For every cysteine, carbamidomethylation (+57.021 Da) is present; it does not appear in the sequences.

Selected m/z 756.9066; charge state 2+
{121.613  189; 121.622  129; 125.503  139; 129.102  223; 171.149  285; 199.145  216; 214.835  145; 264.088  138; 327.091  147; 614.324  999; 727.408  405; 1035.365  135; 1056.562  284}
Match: VVEESNKIPVNER
Probability correct: 0.90
Mods: none; Elemental formula: C64H109N19O23; Theoretical neutral mass: 1511.7944 Da; Mass error: +2.8 ppm; Share of listed intensity explained: 64%; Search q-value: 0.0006; Taxon: Aspergillus brasiliensis; Neutral mass: 1511.799 Da
Annotated peaks: a2 at 171.149, b2 at 199.145, y5 at 614.324, y6 at 727.408, y9 at 1056.562

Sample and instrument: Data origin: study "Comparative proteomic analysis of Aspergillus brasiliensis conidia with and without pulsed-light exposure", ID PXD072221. Source species: Aspergillus brasiliensis CBS 101740. Sample details: strain: CBS 101740; material: conidia; treatment: untreated control; dose: 0 J/cm2. The digesting enzyme was trypsin. Recorded on Q Exactive HF.